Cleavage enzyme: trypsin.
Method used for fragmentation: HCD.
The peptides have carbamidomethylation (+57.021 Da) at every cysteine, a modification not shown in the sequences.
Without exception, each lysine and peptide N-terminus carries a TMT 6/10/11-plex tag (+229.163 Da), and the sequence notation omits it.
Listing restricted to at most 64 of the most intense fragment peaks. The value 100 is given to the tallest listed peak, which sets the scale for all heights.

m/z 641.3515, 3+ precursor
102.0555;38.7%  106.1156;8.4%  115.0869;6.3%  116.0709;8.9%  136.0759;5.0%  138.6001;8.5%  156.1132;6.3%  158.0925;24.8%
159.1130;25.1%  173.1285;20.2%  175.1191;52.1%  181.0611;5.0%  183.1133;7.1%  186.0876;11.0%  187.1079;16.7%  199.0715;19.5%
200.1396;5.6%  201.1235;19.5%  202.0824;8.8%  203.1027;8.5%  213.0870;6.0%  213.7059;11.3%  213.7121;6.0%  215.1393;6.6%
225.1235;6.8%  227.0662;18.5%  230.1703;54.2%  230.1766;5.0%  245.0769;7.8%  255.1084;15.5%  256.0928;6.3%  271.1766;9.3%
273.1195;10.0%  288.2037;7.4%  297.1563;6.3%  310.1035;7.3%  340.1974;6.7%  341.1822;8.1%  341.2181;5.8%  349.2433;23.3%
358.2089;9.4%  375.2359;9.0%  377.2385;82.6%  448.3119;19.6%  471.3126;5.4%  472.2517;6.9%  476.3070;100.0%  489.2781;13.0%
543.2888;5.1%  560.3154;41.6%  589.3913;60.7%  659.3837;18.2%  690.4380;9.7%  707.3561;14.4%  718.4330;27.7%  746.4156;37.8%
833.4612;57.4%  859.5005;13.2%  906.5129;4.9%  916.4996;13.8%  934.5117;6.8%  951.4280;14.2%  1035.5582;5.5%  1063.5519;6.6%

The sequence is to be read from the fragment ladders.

Since the precursor at m/z 641.3515 has charge 3+, its neutral mass is 1921.033 Da.

y series | from C-terminus | start H2O + H+ (19.018):
y1 175.1191: +156.1013 = R
y2 288.2037: +113.0846 = L/I
y3 375.2359: +87.0322 = S
y4 489.2781: +114.0422 = N
y5 560.3154: +71.0373 = A
y6 659.3837: +99.0683 = V
y7 746.4156: +87.0319 = S
y8 859.5005: +113.0849 = L/I
The gap from the last y ion to the whole peptide (MH+) is 1062.54, which corresponds to a stretch that the mass alone does not identify

Starting from a proton (1.007), the b series reads from the N-terminus:
b1 377.2385: +376.2312 = F with the terminal +229.16
b2 476.3070: +99.0685 = V
b3 589.3913: +113.0843 = L/I
b4 718.4330: +129.0417 = E
b5 833.4612: +115.0282 = D
b6 934.5117: +101.0505 = T
b7 1063.5519: +129.0402 = E

FVLEDTELSVANSLR is the matched peptide, and its calculated mass is 1921.036 Da. The mass differences alone cannot distinguish L from I.

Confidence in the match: very strong, 99%
Peak assignments:
| m/z | ion |
|---|---|
| 102.0555 | imm. E |
| 158.0925 | y1-17 |
| 159.1130 | internal SV-28 |
| 173.1285 | internal LS-28 |
| 175.1191 | y1 |
| 183.1133 | internal LS-18 |
| 186.0876 | internal AN |
| 187.1079 | internal SV |
| 201.1235 | internal LS |
| 202.0824 | internal NS |
| 227.0662 | internal ED-18 |
| 230.1703 | tag ion |
| 245.0769 | internal ED |
| 255.1084 | internal ANS-18 |
| 271.1766 | y2-17 |
| 273.1195 | internal ANS |
| 288.2037 | y2 |
| 349.2433 | a1 |
| 358.2089 | y3-17 |
| 375.2359 | y3 |
| 377.2385 | b1 |
| 448.3119 | a2 |
| 472.2517 | y4-17 |
| 476.3070 | b2 |
| 489.2781 | y4 |
| 543.2888 | y5-17 |
| 560.3154 | y5 |
| 589.3913 | b3 |
| 659.3837 | y6 |
| 690.4380 | a4 |
| 718.4330 | b4 |
| 746.4156 | y7 |
| 833.4612 | b5 |
| 859.5005 | y8 |
| 906.5129 | a6 |
| 916.4996 | b6-18 |
| 934.5117 | b6 |
| 1035.5582 | a7 |
| 1063.5519 | b7 |